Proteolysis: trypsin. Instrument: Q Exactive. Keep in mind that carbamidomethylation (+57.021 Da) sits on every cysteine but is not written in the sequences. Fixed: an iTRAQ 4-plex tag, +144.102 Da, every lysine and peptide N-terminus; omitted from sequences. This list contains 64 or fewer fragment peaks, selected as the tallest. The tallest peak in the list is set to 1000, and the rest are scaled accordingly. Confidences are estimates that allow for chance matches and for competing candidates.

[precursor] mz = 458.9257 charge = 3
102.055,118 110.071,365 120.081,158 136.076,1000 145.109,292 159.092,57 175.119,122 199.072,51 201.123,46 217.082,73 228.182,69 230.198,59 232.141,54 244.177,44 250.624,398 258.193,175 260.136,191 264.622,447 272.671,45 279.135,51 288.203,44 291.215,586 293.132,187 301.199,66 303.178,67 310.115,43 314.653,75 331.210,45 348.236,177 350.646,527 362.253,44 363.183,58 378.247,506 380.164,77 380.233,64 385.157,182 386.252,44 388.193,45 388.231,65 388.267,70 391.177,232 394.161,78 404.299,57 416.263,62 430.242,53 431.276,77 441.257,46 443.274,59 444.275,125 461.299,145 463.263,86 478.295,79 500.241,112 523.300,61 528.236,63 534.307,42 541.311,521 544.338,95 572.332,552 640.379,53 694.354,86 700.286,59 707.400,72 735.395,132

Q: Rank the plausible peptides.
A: IWQYVYSK (prob. 99%)

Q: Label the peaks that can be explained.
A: 136.076 -> immonium Y | 145.109 -> tag ion | 159.092 -> immonium W | 230.198 -> a1 | 258.193 -> b1 | 291.215 -> y1 | 378.247 -> y2 | 444.275 -> b2 | 523.300 -> y3-H2O | 541.311 -> y3 | 544.338 -> a3 | 572.332 -> b3 | 640.379 -> y4 | 707.400 -> a4 | 735.395 -> b4